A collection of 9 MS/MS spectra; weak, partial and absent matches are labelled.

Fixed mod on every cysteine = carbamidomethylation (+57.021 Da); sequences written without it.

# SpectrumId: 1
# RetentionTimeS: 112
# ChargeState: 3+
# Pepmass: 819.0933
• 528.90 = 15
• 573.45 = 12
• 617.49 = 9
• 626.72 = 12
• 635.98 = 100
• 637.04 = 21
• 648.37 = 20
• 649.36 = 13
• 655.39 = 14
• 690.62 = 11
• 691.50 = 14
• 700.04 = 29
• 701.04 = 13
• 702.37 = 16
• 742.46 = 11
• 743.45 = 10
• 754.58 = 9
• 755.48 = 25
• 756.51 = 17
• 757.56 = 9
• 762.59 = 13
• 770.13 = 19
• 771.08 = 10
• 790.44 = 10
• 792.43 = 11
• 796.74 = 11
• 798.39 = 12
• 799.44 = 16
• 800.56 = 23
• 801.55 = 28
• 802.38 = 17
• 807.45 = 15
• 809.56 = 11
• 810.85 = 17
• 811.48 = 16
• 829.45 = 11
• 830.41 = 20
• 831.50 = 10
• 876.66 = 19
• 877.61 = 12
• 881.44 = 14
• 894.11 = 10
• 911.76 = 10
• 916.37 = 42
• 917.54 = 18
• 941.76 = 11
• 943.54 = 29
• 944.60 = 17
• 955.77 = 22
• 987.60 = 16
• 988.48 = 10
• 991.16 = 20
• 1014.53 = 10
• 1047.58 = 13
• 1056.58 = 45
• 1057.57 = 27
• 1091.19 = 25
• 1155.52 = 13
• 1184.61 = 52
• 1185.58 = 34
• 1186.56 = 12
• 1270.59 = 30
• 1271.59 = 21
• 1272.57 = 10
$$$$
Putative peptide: LQFALEQLIQPWASSSFM(+15.99)LTK isolated at M+1
Probability correct: 0.90
Interpreted peaks: y5 (655.39), y6 (742.46), y7 (829.45), y8 (916.37), y9 (987.60), y11 (1270.59), y11++ (635.98), y12++ (700.04), b6 (702.37), b7 (830.41), b8 (943.54), b9 (1056.58), b10 (1184.61), b13++ (770.13), b18++ (1047.58), b7 M+1 (831.50), y8 M+1 (917.54), b8 M+1 (944.60), y9 M+1 (988.48), b9 M+1 (1057.57), b10 M+1 (1185.58), y11 M+1 (1271.59)

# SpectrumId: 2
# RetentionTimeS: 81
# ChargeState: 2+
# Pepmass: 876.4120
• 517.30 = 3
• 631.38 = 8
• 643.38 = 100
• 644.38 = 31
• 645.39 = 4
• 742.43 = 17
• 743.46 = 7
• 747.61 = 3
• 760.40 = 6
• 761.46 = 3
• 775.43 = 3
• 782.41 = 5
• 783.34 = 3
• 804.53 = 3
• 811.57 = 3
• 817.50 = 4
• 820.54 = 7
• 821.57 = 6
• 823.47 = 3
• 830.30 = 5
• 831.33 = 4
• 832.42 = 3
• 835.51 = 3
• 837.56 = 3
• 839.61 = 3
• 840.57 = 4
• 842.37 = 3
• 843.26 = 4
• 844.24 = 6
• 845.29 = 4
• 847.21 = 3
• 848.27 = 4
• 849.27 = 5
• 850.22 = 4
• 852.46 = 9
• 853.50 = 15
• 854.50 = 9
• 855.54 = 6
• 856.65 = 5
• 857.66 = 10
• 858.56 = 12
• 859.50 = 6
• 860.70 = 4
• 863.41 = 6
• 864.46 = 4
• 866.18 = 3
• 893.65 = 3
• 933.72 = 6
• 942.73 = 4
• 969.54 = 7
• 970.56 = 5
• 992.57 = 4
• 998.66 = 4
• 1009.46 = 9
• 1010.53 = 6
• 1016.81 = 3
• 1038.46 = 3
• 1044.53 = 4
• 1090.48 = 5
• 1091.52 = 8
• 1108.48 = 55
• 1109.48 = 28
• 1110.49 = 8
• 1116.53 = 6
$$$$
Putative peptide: GYIDWM(+15.99)VQVPWNAR isolated at M+1
Probability correct: 0.20
Competing matches: GYIDWM(+15.99)VQ(+0.98)VPWNAR (0.10); GYIDWM(+15.99)VQVPWN(+0.98)AR (0.05); anything else (0.65)
Interpreted peaks, taking the likeliest candidate: y5 (643.38), y6 (742.43), y8 (969.54), y9 (1116.53), b6 (782.41), b8 (1009.46), b9 (1108.48), y7-H2O (852.46), b7-H2O (863.41), b9-H2O (1090.48), b9-NH3 (1091.52), y7-NH3 or a7 (853.50), y5 M+1 (644.38), y6 M+1 (743.46), b6 M+1 (783.34), b7-H2O M+1 (864.46), y8 M+1 (970.56), b8 M+1 (1010.53), b9 M+1 (1109.48)

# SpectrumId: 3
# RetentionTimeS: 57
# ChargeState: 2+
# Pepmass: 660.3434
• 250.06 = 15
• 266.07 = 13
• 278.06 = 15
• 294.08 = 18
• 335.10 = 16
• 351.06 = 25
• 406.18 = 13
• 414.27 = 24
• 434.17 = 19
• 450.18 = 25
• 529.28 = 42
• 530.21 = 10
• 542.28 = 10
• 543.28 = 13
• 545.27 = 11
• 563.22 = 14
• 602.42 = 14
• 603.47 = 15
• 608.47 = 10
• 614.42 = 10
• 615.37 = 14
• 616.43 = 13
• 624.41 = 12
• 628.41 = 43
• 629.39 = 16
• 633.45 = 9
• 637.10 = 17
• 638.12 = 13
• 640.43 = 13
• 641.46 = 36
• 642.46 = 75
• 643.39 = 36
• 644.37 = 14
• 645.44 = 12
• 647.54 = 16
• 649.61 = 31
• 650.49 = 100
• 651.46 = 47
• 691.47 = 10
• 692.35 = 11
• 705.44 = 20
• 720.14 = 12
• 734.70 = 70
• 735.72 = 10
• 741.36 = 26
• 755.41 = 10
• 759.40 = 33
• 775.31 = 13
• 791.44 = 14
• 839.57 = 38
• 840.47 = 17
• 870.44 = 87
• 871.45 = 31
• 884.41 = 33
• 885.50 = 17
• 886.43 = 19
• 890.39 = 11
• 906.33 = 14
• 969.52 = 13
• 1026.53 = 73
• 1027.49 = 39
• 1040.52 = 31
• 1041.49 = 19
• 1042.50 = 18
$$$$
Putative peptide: no peptide assigned

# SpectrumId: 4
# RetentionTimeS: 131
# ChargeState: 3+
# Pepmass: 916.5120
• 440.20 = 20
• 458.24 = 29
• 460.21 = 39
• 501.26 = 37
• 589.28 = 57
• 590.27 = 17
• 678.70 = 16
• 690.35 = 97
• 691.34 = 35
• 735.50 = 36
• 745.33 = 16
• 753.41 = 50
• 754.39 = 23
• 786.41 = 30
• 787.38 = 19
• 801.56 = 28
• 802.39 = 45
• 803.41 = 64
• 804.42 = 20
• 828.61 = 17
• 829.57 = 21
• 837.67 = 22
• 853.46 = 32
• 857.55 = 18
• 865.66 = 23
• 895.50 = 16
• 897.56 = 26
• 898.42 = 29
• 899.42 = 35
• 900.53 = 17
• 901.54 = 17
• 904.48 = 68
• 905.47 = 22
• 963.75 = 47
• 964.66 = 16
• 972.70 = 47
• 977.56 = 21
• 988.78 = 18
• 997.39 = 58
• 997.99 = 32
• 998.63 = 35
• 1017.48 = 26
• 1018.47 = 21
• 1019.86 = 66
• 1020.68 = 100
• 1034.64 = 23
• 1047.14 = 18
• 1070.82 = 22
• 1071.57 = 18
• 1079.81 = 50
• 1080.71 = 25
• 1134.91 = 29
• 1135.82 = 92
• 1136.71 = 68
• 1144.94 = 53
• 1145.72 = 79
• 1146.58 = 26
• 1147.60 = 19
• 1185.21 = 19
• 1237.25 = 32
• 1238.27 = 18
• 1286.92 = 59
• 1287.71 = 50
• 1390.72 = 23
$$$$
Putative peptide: SLGSLPVVPLALENPIELTLTEWVR isolated at M+1
Probability correct: 0.70
Competing matches: SLGSLPVVPLALEN(+0.98)PIELTLTEWVR (0.20)
Deamidation and a 13C precursor both add about 1 Da.
Interpreted peaks, taking the likeliest candidate: y3 (460.21), y4 (589.28), y5 (690.35), y6 (803.41), y7 (904.48), y8 (1017.48), y9 (1146.58), y17++ (997.39), y18++ (1047.14), y20++ (1144.94), b5 (458.24), b8 (753.41), b11 (1034.64), b14 (1390.72), b17++ (865.66), b19++ (972.70), b21++ (1079.81), b23++ (1237.25), b24++ (1286.92), b5-H2O (440.20), b21-H2O++ (1070.82), b19-H2O++ or b10 (963.75), y4 M+1 (590.27), y5 M+1 (691.34), b8 M+1 (754.39), y6 M+1 (804.42), y7 M+1 (905.47), y8 M+1 (1018.47)

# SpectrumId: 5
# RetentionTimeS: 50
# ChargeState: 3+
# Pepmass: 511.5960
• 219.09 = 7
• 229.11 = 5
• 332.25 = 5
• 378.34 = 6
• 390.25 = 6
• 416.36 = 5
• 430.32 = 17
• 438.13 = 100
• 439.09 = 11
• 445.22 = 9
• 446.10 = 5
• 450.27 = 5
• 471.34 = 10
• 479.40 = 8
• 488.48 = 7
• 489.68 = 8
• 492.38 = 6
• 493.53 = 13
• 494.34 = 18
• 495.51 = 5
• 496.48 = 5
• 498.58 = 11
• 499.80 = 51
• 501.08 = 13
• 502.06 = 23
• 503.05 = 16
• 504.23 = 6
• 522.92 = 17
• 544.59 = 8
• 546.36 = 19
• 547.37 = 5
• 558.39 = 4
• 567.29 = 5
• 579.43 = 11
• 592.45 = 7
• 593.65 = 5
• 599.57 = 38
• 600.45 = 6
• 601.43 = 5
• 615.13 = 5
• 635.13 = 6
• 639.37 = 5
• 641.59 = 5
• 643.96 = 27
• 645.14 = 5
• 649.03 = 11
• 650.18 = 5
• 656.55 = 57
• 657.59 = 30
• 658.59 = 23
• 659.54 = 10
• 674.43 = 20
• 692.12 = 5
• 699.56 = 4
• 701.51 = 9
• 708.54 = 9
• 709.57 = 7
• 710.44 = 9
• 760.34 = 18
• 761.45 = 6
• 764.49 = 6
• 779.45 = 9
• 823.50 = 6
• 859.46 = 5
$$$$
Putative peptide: IDQ(+0.98)LSSDVQTLNAK
Probability correct: 0.95
Interpreted peaks: y3 (332.25), y4 (445.22), y5 (546.36), y6 (674.43), y9++ (488.48), y13++ (710.44), b2 (229.11), b4 (471.34), b5 (558.39), b7 (760.34), b8 (859.46), b8++ (430.32), b9++ (494.34), y10-H2O++ (522.92), y11-H2O++ (579.43), y12-H2O++ (643.96), y13-H2O++ (701.51), y5 M+1 (547.37), b7 M+1 (761.45)

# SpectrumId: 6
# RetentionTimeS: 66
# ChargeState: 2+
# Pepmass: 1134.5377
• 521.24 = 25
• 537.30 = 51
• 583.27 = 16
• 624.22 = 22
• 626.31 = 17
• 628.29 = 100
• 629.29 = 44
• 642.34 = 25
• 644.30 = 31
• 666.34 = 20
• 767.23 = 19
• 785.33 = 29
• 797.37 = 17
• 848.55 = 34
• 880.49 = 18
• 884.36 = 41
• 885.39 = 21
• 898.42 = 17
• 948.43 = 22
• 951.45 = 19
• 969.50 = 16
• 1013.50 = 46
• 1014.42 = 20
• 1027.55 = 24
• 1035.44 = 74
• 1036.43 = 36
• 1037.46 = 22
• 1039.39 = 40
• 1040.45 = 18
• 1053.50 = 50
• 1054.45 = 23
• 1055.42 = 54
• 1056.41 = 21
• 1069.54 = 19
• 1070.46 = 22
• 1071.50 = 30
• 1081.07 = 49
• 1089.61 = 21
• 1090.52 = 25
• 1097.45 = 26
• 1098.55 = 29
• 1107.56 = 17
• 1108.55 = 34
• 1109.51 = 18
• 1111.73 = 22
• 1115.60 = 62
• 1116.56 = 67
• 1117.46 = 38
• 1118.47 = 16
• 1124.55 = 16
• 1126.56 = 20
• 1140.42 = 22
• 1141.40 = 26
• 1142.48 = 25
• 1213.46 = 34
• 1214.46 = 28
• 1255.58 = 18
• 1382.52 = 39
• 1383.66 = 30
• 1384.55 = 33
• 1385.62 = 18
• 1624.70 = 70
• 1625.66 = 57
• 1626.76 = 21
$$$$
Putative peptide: AEEAGVDLVEISPNAEPP(+15.99)VCR
Probability correct: 0.20
Competing matches: AEEAGVDLVEISPNAEP(+15.99)PVCR (0.20); anything else (0.60)
The doubt is over which residue is modified.
Interpreted peaks, taking the likeliest candidate: y5 (644.30), y9 (1055.42), y10 (1142.48), y11 (1255.58), y11++ (628.29), y12 (1384.55), b8 (785.33), b9 (884.36), b10 (1013.50), b11 (1126.56), b12 (1213.46), b16 (1624.70), y5-H2O (626.31), b8-H2O (767.23), a11 (1098.55), b9 M+1 (885.39), b10 M+1 (1014.42), y9 M+1 (1056.41), b12 M+1 (1214.46), y12 M+1 (1385.62), b16 M+1 (1625.66)

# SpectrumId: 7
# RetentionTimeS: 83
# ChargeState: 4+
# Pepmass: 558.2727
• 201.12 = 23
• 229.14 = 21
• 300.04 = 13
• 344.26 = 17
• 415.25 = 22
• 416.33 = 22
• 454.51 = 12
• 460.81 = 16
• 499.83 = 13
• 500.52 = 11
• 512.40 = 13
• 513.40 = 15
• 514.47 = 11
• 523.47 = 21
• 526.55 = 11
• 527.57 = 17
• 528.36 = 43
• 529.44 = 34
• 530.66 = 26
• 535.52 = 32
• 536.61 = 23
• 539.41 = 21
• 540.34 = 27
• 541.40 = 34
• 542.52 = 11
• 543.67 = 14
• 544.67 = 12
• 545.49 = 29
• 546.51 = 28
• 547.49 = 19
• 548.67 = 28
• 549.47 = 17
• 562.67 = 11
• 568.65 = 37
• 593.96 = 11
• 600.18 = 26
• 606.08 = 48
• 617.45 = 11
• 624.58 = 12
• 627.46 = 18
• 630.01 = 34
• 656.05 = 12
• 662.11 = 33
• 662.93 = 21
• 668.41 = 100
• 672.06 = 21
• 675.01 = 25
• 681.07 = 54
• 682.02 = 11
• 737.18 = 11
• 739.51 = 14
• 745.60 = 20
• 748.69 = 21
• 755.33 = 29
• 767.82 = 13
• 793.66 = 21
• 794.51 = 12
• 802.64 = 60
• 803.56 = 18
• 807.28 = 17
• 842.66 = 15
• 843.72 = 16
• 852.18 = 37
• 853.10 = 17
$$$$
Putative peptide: DLDAIVNEPLHYDW(+3.99)EQLR
Probability correct: 0.80
Competing matches: anything else (0.20)
Interpreted peaks: y3 (416.33), y4 (545.49), y10++ (681.07), y11++ (745.60), y12++ (802.64), y12+++ (535.52), y13++ (852.18), y13+++ (568.65), y14+++ (606.08), y15+++ (630.01), y16+++ (668.41), b2 (229.14), b3 (344.26), b4 (415.25), b5 (528.36), b6 (627.46), b13++ (748.69), a2 (201.12)

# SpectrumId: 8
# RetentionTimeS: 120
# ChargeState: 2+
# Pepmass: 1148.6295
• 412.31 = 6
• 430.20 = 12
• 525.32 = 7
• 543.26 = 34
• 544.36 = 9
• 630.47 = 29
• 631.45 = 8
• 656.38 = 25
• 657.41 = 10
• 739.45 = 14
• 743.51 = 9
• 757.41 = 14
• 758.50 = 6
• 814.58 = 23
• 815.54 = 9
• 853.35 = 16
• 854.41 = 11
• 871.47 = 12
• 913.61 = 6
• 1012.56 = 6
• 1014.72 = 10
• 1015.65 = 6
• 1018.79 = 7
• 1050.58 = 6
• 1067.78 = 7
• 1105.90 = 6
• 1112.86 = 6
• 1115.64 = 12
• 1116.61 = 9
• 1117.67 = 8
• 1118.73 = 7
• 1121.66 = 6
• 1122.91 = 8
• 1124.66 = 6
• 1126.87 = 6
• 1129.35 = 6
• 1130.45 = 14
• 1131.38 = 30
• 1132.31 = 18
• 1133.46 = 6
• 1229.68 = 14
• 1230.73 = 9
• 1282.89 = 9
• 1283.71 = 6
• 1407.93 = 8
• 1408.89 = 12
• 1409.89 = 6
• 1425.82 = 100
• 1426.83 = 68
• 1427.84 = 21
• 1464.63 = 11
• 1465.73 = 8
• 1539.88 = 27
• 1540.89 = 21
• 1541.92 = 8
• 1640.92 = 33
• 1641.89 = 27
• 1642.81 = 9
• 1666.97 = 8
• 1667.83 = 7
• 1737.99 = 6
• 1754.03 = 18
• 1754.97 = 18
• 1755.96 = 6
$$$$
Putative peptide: (+27.99)-ACIGIITNPVNTTVAIAAEVLK
Probability correct: 0.85
Competing matches: anything else (0.15)
Interpreted peaks: y6 (630.47), y7 (743.51), y8 (814.58), y9 (913.61), y10 (1014.72), y11 (1115.64), y12 (1229.68), y14 (1425.82), y15 (1539.88), y16 (1640.92), y17 (1754.03), b4 (430.20), b5 (543.26), b6 (656.38), b7 (757.41), b8 (871.47), b16 (1666.97), b17 (1737.99), y14-H2O (1407.93), y14-NH3 (1408.89), b4-H2O (412.31), b5-H2O (525.32), b7-H2O (739.45), b8-H2O (853.35), b10-NH3 (1050.58), b5 M+1 (544.36), y6 M+1 (631.45), b6 M+1 (657.41), b7 M+1 (758.50), y8 M+1 (815.54), y10 M+1 (1015.65), y11 M+1 (1116.61), y12 M+1 (1230.73), y14-NH3 M+1 (1409.89), y14 M+1 (1426.83), y15 M+1 (1540.89), y16 M+1 (1641.89), b16 M+1 (1667.83), y17 M+1 (1754.97)

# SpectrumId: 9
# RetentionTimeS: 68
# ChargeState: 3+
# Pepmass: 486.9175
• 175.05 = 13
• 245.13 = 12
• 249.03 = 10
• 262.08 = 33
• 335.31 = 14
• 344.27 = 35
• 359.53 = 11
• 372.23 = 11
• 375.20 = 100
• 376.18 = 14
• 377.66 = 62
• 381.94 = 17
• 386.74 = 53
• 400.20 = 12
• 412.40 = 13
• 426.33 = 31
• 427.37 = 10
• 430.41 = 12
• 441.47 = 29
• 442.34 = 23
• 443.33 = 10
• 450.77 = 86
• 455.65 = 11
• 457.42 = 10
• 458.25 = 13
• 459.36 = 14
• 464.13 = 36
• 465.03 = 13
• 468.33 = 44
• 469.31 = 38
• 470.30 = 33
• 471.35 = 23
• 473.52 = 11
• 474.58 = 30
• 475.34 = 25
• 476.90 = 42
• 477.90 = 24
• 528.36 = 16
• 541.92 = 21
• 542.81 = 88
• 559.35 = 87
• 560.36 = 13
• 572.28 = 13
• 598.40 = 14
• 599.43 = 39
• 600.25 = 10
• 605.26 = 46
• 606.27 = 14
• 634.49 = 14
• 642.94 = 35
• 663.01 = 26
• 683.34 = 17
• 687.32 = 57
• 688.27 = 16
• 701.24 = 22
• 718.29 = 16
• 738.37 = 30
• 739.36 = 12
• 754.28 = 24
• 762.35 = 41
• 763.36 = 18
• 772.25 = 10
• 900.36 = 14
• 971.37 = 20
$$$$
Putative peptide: (+42.01)-ELDAETAQAIISR
Probability correct: 0.80
Competing matches: anything else (0.20)
Interpreted peaks: y1 (175.05), y2 (262.08), y3 (375.20), y5 (559.35), y6 (687.32), y6++ (344.27), y8++ (430.41), b3 (400.20), b6 (701.24), b7 (772.25), b7++ (386.74), b8 (900.36), b8++ (450.77), b9 (971.37), b10++ (542.81), b11++ (599.43), b12++ (642.94), b7-H2O++ (377.66), a3 (372.23), y2-NH3 or y4++ (245.13), y3 M+1 (376.18), y5 M+1 (560.36), y6 M+1 (688.27)

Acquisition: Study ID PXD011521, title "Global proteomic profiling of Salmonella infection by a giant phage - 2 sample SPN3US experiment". The study profiles the proteome of Salmonella enterica serovar Typhimurium cells infected with the giant phage SPN3US. It compares them with an uninfected culture at 20 minutes post infection. Each sample's gel lane was cut into six slices that were analysed separately. For digestion, trypsin was used. The spectra were recorded on LTQ Orbitrap Velos. Fragments were measured at unit resolution, so match them within 0.5 m/z.